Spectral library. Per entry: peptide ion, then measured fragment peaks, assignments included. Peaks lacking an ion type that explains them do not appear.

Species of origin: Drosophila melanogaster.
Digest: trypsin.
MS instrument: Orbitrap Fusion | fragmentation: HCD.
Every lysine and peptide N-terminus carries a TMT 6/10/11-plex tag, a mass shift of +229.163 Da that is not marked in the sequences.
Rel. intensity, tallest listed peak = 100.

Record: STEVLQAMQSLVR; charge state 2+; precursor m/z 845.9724
158.092 9 y1-NH3
173.129 3 internal SL-CO
175.119 67 y1
185.165 4 internal VL-CO
198.087 7 internal QS-H2O
200.103 4 internal QA
201.123 6 internal SL
203.085 3 internal AM
213.160 4 internal VL
216.098 5 internal QS
230.170 85 whole tag
231.097 5 internal TE
242.150 12 internal LQ
257.161 14 y2-NH3
260.106 8 internal MQ
274.187 10 y2
289.207 22 a1
300.192 3 internal SLV
311.171 4 internal QSL-H2O
313.187 6 internal LQA
317.202 39 b1
329.128 6 internal MQS-H2O
329.182 4 internal QSL
330.166 5 internal TEV
331.143 7 internal QAM
341.218 4 internal VLQ
347.138 5 internal MQS
370.245 6 y3-NH3
387.271 8 y3
390.255 12 a2
400.239 4 b2-H2O
418.176 3 internal AMQS
418.250 22 b2
457.278 5 y4-NH3
474.303 13 y4
519.298 29 a3
529.282 6 b3-H2O
547.293 100 b3
585.335 5 y5-NH3
602.363 9 y5
618.366 20 a4
628.351 3 b4-H2O
646.361 100 b4
731.451 7 a5
733.403 14 y6
741.435 3 b5-H2O
759.445 63 b5
804.440 29 y7
836.967 18 parent-H2O^2
837.467 24 parent-NH3^2
859.509 8 a6
887.504 58 b6
915.472 7 y8-NH3
930.546 3 a7
932.499 35 y8
941.515 4 b7-NH3
958.541 58 b7
1045.583 48 y9
1089.582 22 b8
1144.651 35 y10
1217.640 8 b9
1255.682 3 y11-H2O
1273.694 17 y11
1286.661 6 b10-H2O
1304.672 7 b10
1374.741 22 y12
Estimated confidence: 99%

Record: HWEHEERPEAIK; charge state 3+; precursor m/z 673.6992
199.108 3 internal PE-CO
227.103 6 internal PE
230.170 100 whole tag
249.098 3 internal EH-H2O
267.109 7 internal EH
286.151 4 internal ER
298.140 8 internal PEA
339.234 20 a1
367.229 47 b1
376.276 38 y1
378.141 2 internal EHE-H2O
393.750 5 y5^2
396.152 3 internal EHE
410.209 12 b4^2
453.188 4 internal WEH
463.287 4 y6-NH3^2
471.800 15 y6^2
474.730 11 b5^2
489.360 16 y2
525.314 7 a2
536.322 35 y7^2
539.251 6 b6^2
552.253 3 internal HEER
553.309 14 b2
560.397 28 y3
582.231 3 internal WEHE
600.843 3 y8^2
608.789 11 b7-NH3^2
617.302 13 b7^2
654.356 8 a3
660.860 3 y9-NH3^2
668.026 5 parent-NH3^3
669.373 29 y9^2
671.430 4 y4-H2O
682.351 38 b3
689.440 9 y4
721.837 3 b9-NH3^2
724.889 2 y10-H2O^2
730.350 8 b9^2
733.894 13 y10^2
765.869 5 b10^2
786.494 60 y5
791.416 7 a4
818.423 4 y11-NH3^2
819.411 14 b4
822.411 4 b11^2
826.934 42 y11^2
920.459 5 a5
925.568 6 y6-NH3
942.595 3 y6
948.453 15 b5
1054.611 3 y7-NH3
1071.637 3 y7
1077.501 5 b6
1337.740 3 y9
1466.783 2 y10
Estimated confidence: 99%

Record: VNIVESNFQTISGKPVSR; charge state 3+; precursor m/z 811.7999
120.081 32 immonium F
175.119 19 y1
200.139 14 internal NI-CO
202.082 6 internal SN
228.134 11 internal NI
229.118 5 internal VE
230.170 100 whole tag
245.124 4 y2-NH3
262.151 7 y2
276.134 5 internal FQ
301.243 31 a1
327.202 9 internal NIV
329.238 36 b1
349.150 4 internal SNF
415.286 11 a2
436.779 5 y6^2
441.245 8 y4-NH3
443.281 57 b2
458.272 41 y4
480.295 10 y7^2
502.318 13 internal SGK
528.370 32 a3
536.837 9 y8^2
556.365 80 b3
587.361 10 y9^2
615.403 5 internal ISGK
627.439 6 a4
651.390 7 y10^2
655.434 61 b4
724.925 8 y11^2
756.481 5 a5
781.946 4 y12^2
784.476 57 b5
805.796 9 parent-H2O^3
806.127 21 parent-NH3^3
815.530 5 y5
825.462 12 y13^2
843.513 3 a6
853.498 13 b6-H2O
855.526 6 y6-NH3
871.508 28 b6
872.552 21 y6
889.983 8 y14^2
939.515 11 y15^2
941.574 4 y7-H2O
942.557 18 y7-NH3
957.556 8 a7
959.583 61 y7
967.540 11 b7-H2O
985.551 54 b7
988.564 6 b14^2
996.060 4 y16^2
1044.569 5 y17-NH3^2
1053.081 10 y17^2
1055.641 7 y8-NH3
1072.667 31 y8
1104.623 7 a8
1132.620 17 b8
1156.689 9 y9-NH3
1173.714 41 y9
1260.678 7 b9
1284.748 8 y10-NH3
1301.773 15 y10
1343.713 3 b10-H2O
1361.725 3 b10
1448.842 7 y11
1562.887 4 y12
1649.917 7 y13
1778.958 6 y14
Estimated confidence: 99%

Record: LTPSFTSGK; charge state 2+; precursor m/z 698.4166
120.081 1 immonium F
157.098 1 internal PS-CO
167.082 1 internal PS-H2O
171.113 2 internal TP-CO
185.093 3 internal PS
199.108 2 internal TP
230.171 100 whole tag
268.130 1 internal TPS-H2O
286.140 1 internal TPS
314.151 2 internal PSF-H2O
315.260 38 a1
332.161 2 internal PSF
343.255 68 b1
376.277 11 y1
416.308 16 a2
426.293 5 b2-H2O
433.210 2 internal TPSF
433.298 18 y2
444.303 52 b2
476.770 2 y7^2
502.321 1 y3-H2O
520.331 23 y3
527.294 1 y8^2
600.394 2 a4
603.368 1 y4-H2O
621.379 20 y4
628.389 6 b4
689.414 6 parent-H2O^2
747.464 5 a5
768.449 10 y5
775.458 5 b5
837.471 1 y6-H2O
848.512 1 a6
855.481 9 y6
876.507 3 b6
934.524 3 y7-H2O
952.534 41 y7
963.540 2 b7
1020.561 1 b8
1035.572 1 y8-H2O
1053.582 12 y8
Estimated confidence: 99%